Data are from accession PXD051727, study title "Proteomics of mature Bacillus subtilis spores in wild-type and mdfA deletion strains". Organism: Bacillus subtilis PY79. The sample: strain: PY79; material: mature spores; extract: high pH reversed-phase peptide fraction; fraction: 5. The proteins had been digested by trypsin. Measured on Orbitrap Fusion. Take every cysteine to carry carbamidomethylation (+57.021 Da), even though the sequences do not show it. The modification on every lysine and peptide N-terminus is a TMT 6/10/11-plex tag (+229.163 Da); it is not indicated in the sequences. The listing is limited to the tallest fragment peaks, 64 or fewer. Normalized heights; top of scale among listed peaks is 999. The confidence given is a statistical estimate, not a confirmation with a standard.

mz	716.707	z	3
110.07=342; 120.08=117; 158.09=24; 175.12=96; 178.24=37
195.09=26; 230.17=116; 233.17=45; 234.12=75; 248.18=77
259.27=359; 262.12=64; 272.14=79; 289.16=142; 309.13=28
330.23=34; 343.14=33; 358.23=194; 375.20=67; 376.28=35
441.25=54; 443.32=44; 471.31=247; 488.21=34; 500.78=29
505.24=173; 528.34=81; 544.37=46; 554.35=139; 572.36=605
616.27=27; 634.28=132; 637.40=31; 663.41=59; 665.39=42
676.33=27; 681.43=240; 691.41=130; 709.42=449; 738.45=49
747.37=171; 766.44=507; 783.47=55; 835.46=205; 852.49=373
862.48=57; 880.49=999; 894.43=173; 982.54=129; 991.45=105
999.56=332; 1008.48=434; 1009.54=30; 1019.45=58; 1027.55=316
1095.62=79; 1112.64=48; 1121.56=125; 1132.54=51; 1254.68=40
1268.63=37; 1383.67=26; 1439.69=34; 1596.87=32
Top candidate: QITHGNFINFLESENR, 99%
PTMs: only the fixed ones | Chemical formula: C92[13C]4H147N26[15N]O29 | Calculated monoisotopic mass: 2147.0963 Da | Explained intensity: 82% | Bond coverage: 14 of 15 | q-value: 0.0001
Identified fragments: 175.12 = y1, 289.16 = y2, 505.24 = y4, 634.28 = y5, 747.37 = y6, 894.43 = y7, 1008.48 = y8, 1121.56 = y9, 1268.63 = y10, 1439.69 = y12, 358.23 = b1, 471.31 = b2, 572.36 = b3, 709.42 = b4, 766.44 = b5, 880.49 = b6, 1027.55 = b7, 1254.68 = b9, 158.09 = y1-NH3, 272.14 = y2-NH3, 488.21 = y4-NH3, 616.27 = y5-H2O, 309.13 = y5-NH3^2+, 991.45 = y8-NH3, 554.35 = b3-H2O, 691.41 = b4-H2O, 862.48 = b6-H2O, 1009.54 = b7-H2O, 330.23 = a1, 443.32 = a2, 544.37 = a3, 681.43 = a4, 738.45 = a5, 852.49 = a6, 999.56 = a7, 195.09 = HG internal, 234.12 = NF-CO internal, 262.12 = NF internal, 375.20 = NFI internal, 110.07 = Imm-H, 120.08 = Imm-F, 230.17 = whole tag